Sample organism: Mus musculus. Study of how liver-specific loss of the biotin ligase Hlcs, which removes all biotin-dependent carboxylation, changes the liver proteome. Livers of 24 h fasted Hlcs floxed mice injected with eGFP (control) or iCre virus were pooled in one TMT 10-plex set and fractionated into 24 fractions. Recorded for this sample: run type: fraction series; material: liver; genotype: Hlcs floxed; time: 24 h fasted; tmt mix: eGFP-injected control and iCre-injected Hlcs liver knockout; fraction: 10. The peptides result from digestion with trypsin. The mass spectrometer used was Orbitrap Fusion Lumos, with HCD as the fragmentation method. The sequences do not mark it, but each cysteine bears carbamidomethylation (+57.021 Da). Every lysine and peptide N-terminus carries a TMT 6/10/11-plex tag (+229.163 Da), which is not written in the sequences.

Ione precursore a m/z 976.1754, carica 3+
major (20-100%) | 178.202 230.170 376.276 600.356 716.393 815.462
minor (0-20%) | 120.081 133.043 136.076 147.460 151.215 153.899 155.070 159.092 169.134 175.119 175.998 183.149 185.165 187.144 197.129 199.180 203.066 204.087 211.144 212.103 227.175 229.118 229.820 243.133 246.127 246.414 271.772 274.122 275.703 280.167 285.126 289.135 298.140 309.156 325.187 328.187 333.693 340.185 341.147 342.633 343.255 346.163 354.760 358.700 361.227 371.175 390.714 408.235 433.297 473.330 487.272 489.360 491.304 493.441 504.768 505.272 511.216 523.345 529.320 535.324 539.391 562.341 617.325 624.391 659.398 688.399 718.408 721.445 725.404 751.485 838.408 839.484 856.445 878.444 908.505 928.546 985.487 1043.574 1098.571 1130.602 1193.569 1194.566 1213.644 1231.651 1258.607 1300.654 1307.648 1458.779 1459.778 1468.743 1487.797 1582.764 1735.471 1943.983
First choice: GGSWVVLDSTINPLCIEMYADK (prob. 0.99)
Calculated mass: 2925.5022 Da
Matched intensity: 44%
Organism: Mus musculus
Neutral mass: 2925.504 Da
Ion assignments:
376.276  y1+
491.304  y2+
562.341  y3+
725.404  y4+
856.445  y5+
985.487  y6+
1098.571  y7+
1258.607  y8+
1468.743  y10+
617.325  b4+
716.393  b5+
815.462  b6+
928.546  b7+
1043.574  b8+
1130.602  b9+
1231.651  b10+
1458.779  b12+
1213.644  b10-H2O+
688.399  a5+
325.187  internal INP
328.187  internal VLD
371.175  internal PLC
133.043  imm. C(cam)
136.076  imm. Y
159.092  imm. W
230.170  tag ion
1459.778  b12+ M+1